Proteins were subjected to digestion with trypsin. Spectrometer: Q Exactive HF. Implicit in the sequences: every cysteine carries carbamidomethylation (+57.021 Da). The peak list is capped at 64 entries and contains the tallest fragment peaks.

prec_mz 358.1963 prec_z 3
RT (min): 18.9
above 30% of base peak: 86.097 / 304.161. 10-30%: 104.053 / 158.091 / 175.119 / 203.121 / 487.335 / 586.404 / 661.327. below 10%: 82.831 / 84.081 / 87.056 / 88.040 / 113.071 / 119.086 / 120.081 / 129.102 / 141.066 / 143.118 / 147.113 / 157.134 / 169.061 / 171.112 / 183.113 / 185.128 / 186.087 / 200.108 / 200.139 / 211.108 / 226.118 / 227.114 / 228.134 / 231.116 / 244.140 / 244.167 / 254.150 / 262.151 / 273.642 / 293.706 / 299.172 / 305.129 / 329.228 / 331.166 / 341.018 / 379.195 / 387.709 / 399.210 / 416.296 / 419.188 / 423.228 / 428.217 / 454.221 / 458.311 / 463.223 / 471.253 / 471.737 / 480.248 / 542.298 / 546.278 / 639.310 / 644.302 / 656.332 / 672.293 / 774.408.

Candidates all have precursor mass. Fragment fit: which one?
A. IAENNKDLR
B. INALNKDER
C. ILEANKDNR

Answer B: INALNKDER.

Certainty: 0.99
Assignments: 175.119 -> y1 | 304.161 -> y2 | 419.188 -> y3 | 661.327 -> y5 | 331.166 -> y5++ | 774.408 -> y6 | 387.709 -> y6++ | 423.228 -> y7++ | 480.248 -> y8++ | 228.134 -> b2 | 299.172 -> b3 | 158.091 -> y1-NH3 | 644.302 -> y5-NH3 | 379.195 -> y6-NH3++ | 471.737 -> y8-NH3++ | 211.108 -> b2-NH3 | 200.139 -> a2 | 157.134 -> internal AL-CO | 185.128 -> internal AL | 186.087 -> internal NA | 471.253 -> internal LNKD | 84.081 -> imm. K-NH3 | 86.097 -> imm. L/I | 87.056 -> imm. N | 88.040 -> imm. D